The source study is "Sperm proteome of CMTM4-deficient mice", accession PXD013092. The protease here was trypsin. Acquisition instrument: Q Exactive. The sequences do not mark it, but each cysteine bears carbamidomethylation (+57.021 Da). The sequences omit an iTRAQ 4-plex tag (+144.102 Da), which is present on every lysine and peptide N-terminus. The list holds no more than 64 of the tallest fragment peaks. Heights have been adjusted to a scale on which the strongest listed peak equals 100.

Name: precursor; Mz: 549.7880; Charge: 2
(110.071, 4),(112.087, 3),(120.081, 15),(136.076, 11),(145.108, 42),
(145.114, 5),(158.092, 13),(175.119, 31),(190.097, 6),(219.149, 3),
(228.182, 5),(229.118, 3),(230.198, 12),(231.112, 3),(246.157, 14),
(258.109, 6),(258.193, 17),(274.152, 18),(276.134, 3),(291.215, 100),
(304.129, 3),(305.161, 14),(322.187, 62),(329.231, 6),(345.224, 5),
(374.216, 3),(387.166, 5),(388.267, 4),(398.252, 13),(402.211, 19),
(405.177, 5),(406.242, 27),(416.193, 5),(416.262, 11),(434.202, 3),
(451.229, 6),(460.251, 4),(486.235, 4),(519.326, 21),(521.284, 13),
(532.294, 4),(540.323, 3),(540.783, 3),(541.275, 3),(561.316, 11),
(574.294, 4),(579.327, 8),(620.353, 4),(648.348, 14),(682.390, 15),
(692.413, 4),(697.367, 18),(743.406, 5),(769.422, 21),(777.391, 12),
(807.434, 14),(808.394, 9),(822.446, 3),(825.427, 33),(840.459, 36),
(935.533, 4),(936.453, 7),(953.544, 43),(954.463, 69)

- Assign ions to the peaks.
  112.087 is imm. R-17; 120.081 is imm. F; 145.108 is tag ion; 158.092 is y1-17; 175.119 is y1; 246.157 is a1; 274.152 is b1; 305.161 is y2-17; 322.187 is y2; 374.216 is a2; 402.211 is b2; 434.202 is y3-17; 451.229 is y3; 521.284 is a3; 540.783 is p-18^2; 541.275 is p-17^2; 620.353 is a4; 648.348 is b4; 697.367 is y5; 777.391 is b5; 808.394 is y6-17; 825.427 is y6

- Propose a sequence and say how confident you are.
  EQFVEFR [0.95]

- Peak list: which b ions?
  b1, b2, b4 and b5.